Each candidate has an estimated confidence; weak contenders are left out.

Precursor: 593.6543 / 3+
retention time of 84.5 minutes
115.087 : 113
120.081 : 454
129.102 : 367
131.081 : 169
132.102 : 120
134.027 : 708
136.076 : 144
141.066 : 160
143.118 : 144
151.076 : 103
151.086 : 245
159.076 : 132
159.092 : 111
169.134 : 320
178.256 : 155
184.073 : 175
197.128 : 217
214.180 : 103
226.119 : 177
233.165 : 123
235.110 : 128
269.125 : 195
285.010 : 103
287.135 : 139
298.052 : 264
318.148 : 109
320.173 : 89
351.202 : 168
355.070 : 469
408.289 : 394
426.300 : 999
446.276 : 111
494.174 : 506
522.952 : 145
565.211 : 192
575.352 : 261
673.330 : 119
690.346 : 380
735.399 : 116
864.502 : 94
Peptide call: GDKEFLPQSAFLKWL
Certainty: good
PTMs: none
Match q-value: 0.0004
Protein: Lysosomal acid lipase/cholesteryl ester hydrolase (LIPA, P38571)
Residues: 229-243
Measured neutral mass: 1777.941 Da
Order not shown by the fragments: G1-L6, P7-Q8, S9-L12, K13-W14
Peak identities:
mz,ion
120.081,immonium F
132.102,y1
159.092,immonium W
446.276,y3
690.346,b6
864.502,y7

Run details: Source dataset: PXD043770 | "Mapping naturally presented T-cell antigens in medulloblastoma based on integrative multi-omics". Source organism: Homo sapiens. The sample: material: brain tumor tissue; clinical group: medulloblastoma; extract: HLA class II immunoprecipitation (Tü39 and L243). Digestion protocol: none (no protease). Instrument and fragmentation method: Orbitrap Fusion Lumos, HCD.